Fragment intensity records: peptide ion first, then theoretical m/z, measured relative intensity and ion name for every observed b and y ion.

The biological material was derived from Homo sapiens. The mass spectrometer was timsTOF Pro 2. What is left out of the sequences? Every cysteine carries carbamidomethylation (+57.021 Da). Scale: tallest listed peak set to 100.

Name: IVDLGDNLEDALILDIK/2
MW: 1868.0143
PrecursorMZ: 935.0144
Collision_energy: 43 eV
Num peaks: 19
328.1867 51 b3
375.2238 36 y3
441.2708 57 b4
488.3079 58 y4
498.2922 67 b5
601.3920 55 y5
613.3192 64 b6
714.4760 47 y6
727.3621 68 b7
785.5131 32 y7
840.4462 43 b8
900.5400 45 y8
969.4888 50 b9
1029.5826 100 y9
1142.6667 32 y10
1256.7096 30 y11
1268.6368 50 b12
1371.7366 47 y12
1428.7581 46 y13

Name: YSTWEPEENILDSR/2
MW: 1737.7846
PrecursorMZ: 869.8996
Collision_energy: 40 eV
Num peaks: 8
352.1503 78 b3
377.1779 48 y3
490.2620 65 y4
538.2296 57 b4
603.3461 43 y5
667.2722 45 b5
1072.5270 88 y9
1201.5696 100 y10

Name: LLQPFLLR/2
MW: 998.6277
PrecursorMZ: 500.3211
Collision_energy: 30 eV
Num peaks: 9
227.1754 28 b2
288.2030 9 y2
355.2340 17 b3
401.2871 71 y3
548.3555 70 y4
645.4083 100 y5
712.4392 23 b6
773.4669 66 y6
886.5509 33 y7

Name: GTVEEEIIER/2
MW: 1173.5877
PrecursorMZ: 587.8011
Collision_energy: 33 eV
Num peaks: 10
258.1448 95 b3
304.1616 65 y2
387.1874 39 b4
417.2456 100 y3
530.3297 82 y4
645.2726 54 b6
659.3723 96 y5
788.4149 78 y6
917.4575 85 y7
1016.5259 63 y8

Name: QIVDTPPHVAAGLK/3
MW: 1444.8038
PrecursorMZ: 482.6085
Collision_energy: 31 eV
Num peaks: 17
260.1969 33 y2
317.2183 45 y3
348.2136 65 y7++
388.2554 54 y4
396.7400 100 y8++
445.2664 45 y9++
459.2926 45 y5
494.2665 45 b9++
495.7902 63 y10++
553.3036 50 y11++
558.3610 35 y6
602.8379 71 y12++
695.4199 63 y7
792.4727 99 y8
889.5254 31 y9
987.5258 35 b9
1105.6000 21 y11

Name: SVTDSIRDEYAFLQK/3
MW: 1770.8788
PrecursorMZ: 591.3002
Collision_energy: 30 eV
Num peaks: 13
275.1714 24 y2
388.2554 22 y3
535.3239 21 y4
585.3011 31 y9++
606.3610 19 y5
641.8431 34 y10++
685.3591 33 y11++
742.8726 71 y12++
759.3995 20 b7
769.4243 15 y6
793.3965 100 y13++
842.9307 25 y14++
898.4669 19 y7

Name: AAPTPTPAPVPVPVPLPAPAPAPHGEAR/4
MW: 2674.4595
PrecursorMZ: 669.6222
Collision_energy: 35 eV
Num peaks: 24
333.6695 100 y6++
341.1819 36 b4
417.7145 85 y8++
432.2201 66 y4
501.7594 91 y10++
539.2824 43 b6
585.8044 97 y12++
642.3464 67 y13++
666.3318 63 y6
690.8727 84 y14++
707.3723 34 b8
788.9333 69 y16++
834.4217 46 y8
903.4935 41 b10
905.4588 47 y9
1000.5462 38 b11
1002.5115 48 y10
1073.5487 46 y11
1099.6146 24 b12
1170.6014 63 y12
1218.6736 34 y25++
1283.6855 41 y13
1295.7358 7 b14
1380.7383 42 y14

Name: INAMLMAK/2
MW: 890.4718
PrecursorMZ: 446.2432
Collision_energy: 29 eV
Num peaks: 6
218.1499 98 y2
228.1343 100 b2
349.1904 98 y3
593.3149 80 y5
664.3521 71 y6
778.3950 78 y7

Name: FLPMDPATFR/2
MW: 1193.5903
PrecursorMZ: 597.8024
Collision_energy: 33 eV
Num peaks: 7
322.1874 19 y2
423.2350 11 y3
494.2722 33 y4
591.3250 100 y5
706.3519 26 y6
837.3923 35 y7
934.4451 44 y8

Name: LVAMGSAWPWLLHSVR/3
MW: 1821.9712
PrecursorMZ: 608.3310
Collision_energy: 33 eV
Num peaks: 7
472.2588 4 b5
498.2783 57 y4
597.3326 100 y9++
611.3624 30 y5
724.4464 42 y6
910.5258 25 y7
1007.5785 43 y8

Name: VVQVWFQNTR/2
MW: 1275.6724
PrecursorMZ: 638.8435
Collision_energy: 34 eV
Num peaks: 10
327.2027 100 b3
390.2096 55 y3
426.2711 47 b4
518.2681 24 y4
612.3504 28 b5
665.3365 90 y5
851.4159 72 y6
950.4843 68 y7
1078.5428 11 y8
1177.6113 26 y9

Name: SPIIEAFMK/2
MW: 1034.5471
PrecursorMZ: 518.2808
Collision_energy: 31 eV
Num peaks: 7
278.1533 64 y2
298.1761 100 b3
425.2217 72 y3
611.3399 80 b6
625.3014 93 y5
738.3855 66 y6
851.4695 78 y7

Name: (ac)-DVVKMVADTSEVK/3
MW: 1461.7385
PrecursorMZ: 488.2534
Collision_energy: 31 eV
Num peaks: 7
490.2419 100 y9++
554.2894 85 y10++
603.8235 69 y11++
615.3171 69 b5
749.3676 55 y7
785.4226 46 b7
848.4360 62 y8